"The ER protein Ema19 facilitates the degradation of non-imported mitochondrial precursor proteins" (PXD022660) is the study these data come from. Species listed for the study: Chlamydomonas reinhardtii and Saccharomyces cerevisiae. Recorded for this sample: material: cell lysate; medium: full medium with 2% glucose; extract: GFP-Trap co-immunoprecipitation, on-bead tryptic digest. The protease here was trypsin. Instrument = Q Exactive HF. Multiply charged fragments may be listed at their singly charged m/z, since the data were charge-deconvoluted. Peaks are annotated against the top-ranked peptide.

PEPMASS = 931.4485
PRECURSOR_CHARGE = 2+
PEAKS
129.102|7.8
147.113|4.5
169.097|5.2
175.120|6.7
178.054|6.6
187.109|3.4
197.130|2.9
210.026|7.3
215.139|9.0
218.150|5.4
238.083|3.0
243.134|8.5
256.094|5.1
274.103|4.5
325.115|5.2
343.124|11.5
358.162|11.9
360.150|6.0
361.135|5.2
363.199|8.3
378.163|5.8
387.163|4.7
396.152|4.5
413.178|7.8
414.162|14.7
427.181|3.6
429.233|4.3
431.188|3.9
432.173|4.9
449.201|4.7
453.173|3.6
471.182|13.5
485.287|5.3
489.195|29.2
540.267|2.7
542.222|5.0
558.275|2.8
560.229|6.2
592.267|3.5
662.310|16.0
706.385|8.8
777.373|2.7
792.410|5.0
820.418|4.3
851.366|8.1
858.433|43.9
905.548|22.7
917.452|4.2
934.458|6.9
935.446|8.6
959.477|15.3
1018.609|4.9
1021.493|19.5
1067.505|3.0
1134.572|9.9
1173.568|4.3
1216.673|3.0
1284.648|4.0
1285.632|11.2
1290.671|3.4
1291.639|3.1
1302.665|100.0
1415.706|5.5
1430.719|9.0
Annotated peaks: y1 (147.113), y2 (218.150), y8 (820.418), y9 (934.458), y10 (1021.493), y11 (1134.572), y13 (1302.665), y15 (1430.719), b3 (274.103), b4 (361.135), b5 (432.173), b6 (489.195), b7 (560.229), y1-H2O (129.102), y13-H2O (1284.648), y13-NH3 (1285.632), b3-H2O (256.094), b4-H2O (343.124), b5-H2O (414.162), b6-H2O (471.182), b7-H2O (542.222), internal-AP (169.097), internal-SV (187.109)
Top hit: [Acetyl]-SSGSAGAPALSNNSTNSVAK
Estimated probability: 0.99
Modifications: acetylation on the N-terminus | Monoisotopic mass: 1860.8813 Da | Precursor error: +0.6 ppm | Explained intensity: 50% | Neutral mass: 1860.882 Da | Order taken from the database: S1-G3, P8-A9, N13-V18